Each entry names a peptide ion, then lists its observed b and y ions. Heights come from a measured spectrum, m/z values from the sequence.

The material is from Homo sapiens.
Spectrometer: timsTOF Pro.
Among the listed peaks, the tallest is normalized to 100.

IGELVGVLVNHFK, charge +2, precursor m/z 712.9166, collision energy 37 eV
294.181 = 34 y_2
300.155 = 100 b_3
413.239 = 80 b_4
431.240 = 64 y_3
512.308 = 16 b_5
545.283 = 52 y_4
569.329 = 7 b_6
644.352 = 37 y_5
668.398 = 46 b_7
757.436 = 74 y_6
856.504 = 24 y_7
913.525 = 52 y_8
994.593 = 19 b_10
1012.594 = 48 y_9
1125.678 = 30 y_10
1254.720 = 20 y_11
1278.720 = 24 b_12

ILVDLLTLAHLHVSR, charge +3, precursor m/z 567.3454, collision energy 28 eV
441.271 = 46 b_4
466.775 = 82 y_8++
498.278 = 47 y_4
517.299 = 32 y_9++
554.355 = 46 b_5
573.841 = 34 y_10++
611.362 = 40 y_5
630.383 = 60 y_11++
687.896 = 44 y_12++
737.430 = 66 y_13++
748.421 = 100 y_6
793.972 = 45 y_14++
819.458 = 9 y_7
932.542 = 33 y_8
1033.590 = 50 y_9
1146.674 = 10 y_10

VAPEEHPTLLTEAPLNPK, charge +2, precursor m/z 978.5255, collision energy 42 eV
358.208 = 66 y_3
526.251 = 37 b_5
639.382 = 15 y_6
663.310 = 85 b_6
869.473 = 65 y_8
974.494 = 29 b_9
982.557 = 100 y_9
1293.741 = 19 y_12
1317.668 = 74 b_12
1388.706 = 46 b_13
1559.843 = 18 y_14
1598.842 = 62 b_15

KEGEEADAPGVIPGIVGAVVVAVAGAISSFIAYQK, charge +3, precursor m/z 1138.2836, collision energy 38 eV
438.235 = 35 y_3
509.272 = 39 y_4
675.830 = 100 b_14++
713.390 = 19 y_14++
769.424 = 61 y_6
830.353 = 27 b_8
856.456 = 26 y_7
943.488 = 40 y_8
945.004 = 67 b_20++
994.539 = 39 b_21++
1030.057 = 24 b_22++
1056.572 = 20 y_9
1079.591 = 27 b_23++
1083.495 = 18 b_11
1115.110 = 53 b_24++
1127.609 = 28 y_10
1179.139 = 12 b_26++
1184.631 = 19 y_11
1196.579 = 8 b_12
1235.681 = 73 b_27++
1255.668 = 19 y_12
1279.197 = 19 b_28++
1463.738 = 17 b_15
1569.840 = 41 b_33++

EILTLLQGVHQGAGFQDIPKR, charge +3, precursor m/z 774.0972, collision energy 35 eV
243.134 = 89 b_2
303.214 = 34 y_2
356.218 = 46 b_3
400.267 = 94 y_3
457.266 = 18 b_4
513.351 = 62 y_4
544.796 = 62 y_10++
570.350 = 18 b_5
608.825 = 68 y_11++
628.378 = 17 y_5
677.355 = 42 y_12++
683.434 = 15 b_6
755.400 = 71 y_14++
756.436 = 37 y_6
811.492 = 9 b_7
819.429 = 78 y_15++
868.514 = 25 b_8
875.971 = 80 y_16++
903.505 = 33 y_7
932.513 = 63 y_17++
960.526 = 50 y_8
967.582 = 31 b_9
983.037 = 85 y_18++
1031.563 = 36 y_9
1039.579 = 100 y_19++
1088.585 = 9 y_10
1104.641 = 16 b_10
1216.643 = 31 y_11
1353.702 = 33 y_12
1509.792 = 66 y_14

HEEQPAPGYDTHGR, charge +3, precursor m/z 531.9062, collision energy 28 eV
267.109 = 20 b_2
369.199 = 24 y_3
396.151 = 25 b_3
403.183 = 30 y_7++
451.709 = 57 y_8++
470.247 = 8 y_4
524.210 = 100 b_4
535.754 = 30 y_10++
585.274 = 20 y_5
692.300 = 28 b_6
710.300 = 16 b_13++
805.359 = 25 y_7
846.374 = 29 b_8
902.411 = 43 y_8
973.449 = 4 y_9
1070.501 = 19 y_10
1124.464 = 4 b_10

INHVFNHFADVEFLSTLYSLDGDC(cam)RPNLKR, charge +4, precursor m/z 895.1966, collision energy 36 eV
365.193 = 46 b_3
431.720 = 48 b_7++
464.262 = 62 b_4
472.266 = 19 y_7++
505.254 = 51 b_8++
540.772 = 58 b_9++
558.291 = 38 y_9++
598.286 = 31 b_10++
627.394 = 8 y_5
647.820 = 100 b_11++
712.341 = 42 b_12++
715.862 = 21 y_12++
725.373 = 9 b_6
785.875 = 41 b_13++
797.394 = 65 y_13++
842.418 = 38 b_14++
853.936 = 37 y_14++
862.432 = 8 b_7
904.460 = 55 y_15++
936.457 = 35 b_16++
943.525 = 30 y_7
947.976 = 73 y_16++
992.999 = 7 b_17++
1004.518 = 7 y_17++
1074.531 = 25 b_18++
1078.052 = 32 y_18++
1142.573 = 39 y_19++
1174.589 = 47 b_20++
1192.107 = 7 y_20++
1195.564 = 35 b_10
1232.103 = 35 b_21++
1249.621 = 8 y_21++
1285.139 = 9 y_22++
1294.633 = 28 b_11
1318.127 = 17 b_23++
1358.674 = 18 y_23++
1423.675 = 24 b_12
1570.744 = 8 b_13

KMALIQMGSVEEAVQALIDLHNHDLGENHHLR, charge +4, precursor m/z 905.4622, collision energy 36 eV
260.143 = 52 b_2
331.180 = 23 b_3
338.686 = 46 y_5++
437.238 = 33 b_8++
444.264 = 40 b_4
488.260 = 59 y_8++
545.773 = 29 y_9++
557.348 = 43 b_5
562.321 = 41 y_4
594.809 = 31 b_11++
614.302 = 80 y_10++
659.331 = 69 b_12++
676.364 = 47 y_5
685.407 = 10 b_6
694.849 = 79 b_13++
739.853 = 76 y_12++
744.383 = 24 b_14++
796.395 = 52 y_13++
808.413 = 38 b_15++
843.931 = 100 b_16++
853.909 = 12 y_14++
862.428 = 40 y_7
900.473 = 65 b_17++
910.451 = 42 y_15++
960.501 = 14 b_9
966.993 = 10 y_16++
1002.512 = 73 y_17++
1059.569 = 21 b_10
1066.541 = 36 y_18++
1071.071 = 69 b_20++
1116.075 = 11 y_19++
1151.594 = 49 y_20++
1188.612 = 42 b_11
1196.622 = 64 b_22++
1265.151 = 54 b_23++
1280.636 = 53 y_22++
1317.654 = 16 b_12
1330.170 = 69 y_23++
1341.641 = 11 y_11
1388.691 = 26 b_13
1402.197 = 24 y_25++
1487.760 = 10 b_14
1591.784 = 22 y_13

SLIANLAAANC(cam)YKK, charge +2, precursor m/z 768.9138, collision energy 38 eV
201.123 = 32 b_2
314.207 = 44 b_3
385.245 = 21 b_4
438.271 = 61 y_3
499.287 = 45 b_5
598.302 = 23 y_4
612.372 = 100 b_6
712.345 = 65 y_5
754.446 = 43 b_8
783.382 = 34 y_6
854.419 = 77 y_7
925.456 = 55 y_8
1038.540 = 32 y_9
1099.556 = 19 b_11
1152.583 = 32 y_10
1223.620 = 48 y_11
1336.704 = 20 y_12